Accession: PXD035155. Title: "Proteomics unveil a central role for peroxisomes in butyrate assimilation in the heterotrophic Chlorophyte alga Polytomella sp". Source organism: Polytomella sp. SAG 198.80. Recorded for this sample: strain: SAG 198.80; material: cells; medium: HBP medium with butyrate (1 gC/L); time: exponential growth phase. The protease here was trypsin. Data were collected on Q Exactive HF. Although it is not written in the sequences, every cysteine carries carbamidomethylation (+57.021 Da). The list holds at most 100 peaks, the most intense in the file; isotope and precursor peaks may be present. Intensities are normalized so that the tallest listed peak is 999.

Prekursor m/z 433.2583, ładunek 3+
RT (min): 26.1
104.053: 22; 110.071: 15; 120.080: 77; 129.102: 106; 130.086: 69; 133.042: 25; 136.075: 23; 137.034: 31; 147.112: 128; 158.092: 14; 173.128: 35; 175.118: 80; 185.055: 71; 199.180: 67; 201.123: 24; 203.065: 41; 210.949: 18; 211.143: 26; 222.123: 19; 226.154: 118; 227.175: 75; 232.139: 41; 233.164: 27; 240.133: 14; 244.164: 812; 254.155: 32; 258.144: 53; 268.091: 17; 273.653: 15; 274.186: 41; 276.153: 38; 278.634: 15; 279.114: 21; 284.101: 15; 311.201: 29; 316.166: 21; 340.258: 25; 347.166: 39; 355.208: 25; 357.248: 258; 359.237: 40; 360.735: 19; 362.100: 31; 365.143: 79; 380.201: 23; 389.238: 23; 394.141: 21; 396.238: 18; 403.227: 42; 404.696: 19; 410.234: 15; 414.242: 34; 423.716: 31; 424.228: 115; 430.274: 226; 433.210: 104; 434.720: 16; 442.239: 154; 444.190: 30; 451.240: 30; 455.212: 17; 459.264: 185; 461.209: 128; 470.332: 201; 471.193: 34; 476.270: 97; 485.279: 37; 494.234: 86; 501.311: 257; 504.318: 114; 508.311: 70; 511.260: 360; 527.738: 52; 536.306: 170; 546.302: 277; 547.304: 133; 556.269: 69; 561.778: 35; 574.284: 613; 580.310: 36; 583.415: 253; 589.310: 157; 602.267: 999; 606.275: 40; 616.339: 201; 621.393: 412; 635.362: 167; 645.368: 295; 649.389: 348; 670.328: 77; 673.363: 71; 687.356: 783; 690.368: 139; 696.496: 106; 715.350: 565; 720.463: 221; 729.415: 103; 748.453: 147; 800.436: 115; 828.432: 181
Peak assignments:
- 147.11: y1 +K
- 244.16: y2 +P
- 357.25: y3 +L
- 470.33: y4 +I
- 583.42: y5 +L
- 696.50: y6 +L
- 355.21: b3 +RPT
- 442.24: b4 +S
- 602.27: b5 +C
- 715.35: b6 +L
- 828.43: b7 +L
- 129.10: y1-H2O
- 130.09: y1-NH3
- 226.15: y2-H2O
- 424.23: b4-H2O
- 414.24: a4
- 687.36: a6
- 800.44: a7
- 340.26: int(LLI)
- 133.04: imm(C(cam))
Peptide matches:
  RPTSCLLILPK (0.99)
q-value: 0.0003
Order not shown by the fragments: R1-T3